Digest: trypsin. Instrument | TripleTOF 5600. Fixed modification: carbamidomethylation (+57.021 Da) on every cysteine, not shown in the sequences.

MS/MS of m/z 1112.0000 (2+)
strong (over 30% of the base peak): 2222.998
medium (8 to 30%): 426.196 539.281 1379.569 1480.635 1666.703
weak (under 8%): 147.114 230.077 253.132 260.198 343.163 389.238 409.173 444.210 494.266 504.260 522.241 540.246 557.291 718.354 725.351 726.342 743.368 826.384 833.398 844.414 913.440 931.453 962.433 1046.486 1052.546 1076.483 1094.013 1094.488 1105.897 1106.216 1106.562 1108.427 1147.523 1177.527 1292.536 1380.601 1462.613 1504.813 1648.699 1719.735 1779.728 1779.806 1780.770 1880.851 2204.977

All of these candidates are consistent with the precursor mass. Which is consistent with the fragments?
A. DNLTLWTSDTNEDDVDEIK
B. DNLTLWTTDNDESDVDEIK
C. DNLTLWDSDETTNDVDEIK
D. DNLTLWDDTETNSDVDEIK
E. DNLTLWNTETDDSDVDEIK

DNLTLWTSDTNEDDVDEIK, choice A. The number of matched b and y ions is 25 for A, 17 for B, 15 for C, 15 for D and 15 for E.

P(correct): 0.99
Fragment matches: y1 147.114, y2 260.198, y3 389.238, y4 504.260, y6 718.354, y7 833.398, y8 962.433, y9 1076.483, y10 1177.527, y11 1292.536, y12 1379.569, y13 1480.635, y14 1666.703, y15 1779.806, y16 1880.851, b2 230.077, b3 343.163, b4 444.210, b5 557.291, b6 743.368, b7 844.414, b8 931.453, b9 1046.486, b10 1147.523, b15 1719.735, y13-H2O 1462.613, y14-H2O 1648.699, b4-H2O 426.196, b5-H2O 539.281, b6-H2O 725.351, b6-NH3 726.342, b8-H2O 913.440, p 2222.998